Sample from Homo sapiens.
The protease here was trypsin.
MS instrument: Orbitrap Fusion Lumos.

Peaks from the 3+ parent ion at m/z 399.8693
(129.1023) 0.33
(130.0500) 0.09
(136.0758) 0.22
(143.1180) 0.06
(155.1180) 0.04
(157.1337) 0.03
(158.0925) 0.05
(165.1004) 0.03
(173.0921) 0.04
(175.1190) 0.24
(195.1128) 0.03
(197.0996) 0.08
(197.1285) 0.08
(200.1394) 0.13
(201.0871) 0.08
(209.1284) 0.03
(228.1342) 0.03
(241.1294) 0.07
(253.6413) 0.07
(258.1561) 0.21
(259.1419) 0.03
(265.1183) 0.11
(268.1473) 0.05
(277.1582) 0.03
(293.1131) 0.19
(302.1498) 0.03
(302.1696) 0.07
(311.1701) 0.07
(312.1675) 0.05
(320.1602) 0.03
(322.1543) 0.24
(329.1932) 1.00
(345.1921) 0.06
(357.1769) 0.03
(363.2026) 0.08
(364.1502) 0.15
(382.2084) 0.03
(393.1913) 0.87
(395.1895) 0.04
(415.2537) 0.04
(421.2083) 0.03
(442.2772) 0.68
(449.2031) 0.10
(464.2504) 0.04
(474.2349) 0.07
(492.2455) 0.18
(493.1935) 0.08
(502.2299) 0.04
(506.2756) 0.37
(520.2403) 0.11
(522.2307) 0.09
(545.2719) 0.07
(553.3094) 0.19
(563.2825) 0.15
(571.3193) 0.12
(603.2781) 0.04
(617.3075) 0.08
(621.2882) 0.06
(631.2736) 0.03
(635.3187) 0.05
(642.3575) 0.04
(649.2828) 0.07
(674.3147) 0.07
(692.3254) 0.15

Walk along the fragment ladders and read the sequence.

The precursor, m/z 399.8693 with charge state 3+, has neutral mass 1196.586 Da.

y series read C-terminus first; origin at water plus a proton (19.018):
y1 175.1190: +156.1012 = R
y2 322.1543: +147.0353 = M(+15.99)
y3 393.1913: +71.0370 = A
y4 506.2756: +113.0843 = L/I
y5 635.3187: +129.0431 = E
End of the y ladder to MH+: 562.27 = residues not identified by this step

b ladder, starting at 1.007 for a proton, read from the N-terminus:
b2 200.1394: +199.1321 = a gap that fits A + K (order open)
b3 363.2026: +163.0632 = Y
b4 492.2455: +129.0429 = E
b5 563.2825: +71.0370 = A
b6 692.3254: +129.0429 = E

These steps get as far as (199.1321 Da)YEAELAM[Oxidation]R, leaving the gaps open. L is written for L/I.

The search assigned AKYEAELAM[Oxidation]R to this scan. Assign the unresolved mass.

The gap of 199.1321 is AK, calculated 199.132.
The peptide's calculated mass is 1196.586 Da.

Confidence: 99%
Fragment ions:
329.1932	y3-64
393.1913	y3
442.2772	y4-64
506.2756	y4
175.1190	y1
322.1543	y2
136.0758	imm. Y
258.1561	y2-64
293.1131	int(YE)
492.2455	b4
364.1502	int(YEA)
563.2825	b5
692.3254	b6
200.1394	b2
571.3193	y5-64
265.1183	int(YE-28)
493.1935	int(YEAE)
617.3075	y5-18
201.0871	int(EA)
197.0996	y3^2
363.2026	b3
474.2349	b4-18
674.3147	b6-18
545.2719	b5-18
253.6413	y4^2
345.1921	b3-18
635.3187	y5
158.0925	y1-17
642.3575	y6-64
464.2504	a4
173.0921	int(EA-28)
165.1004	y3-64^2
421.2083	int(KYE)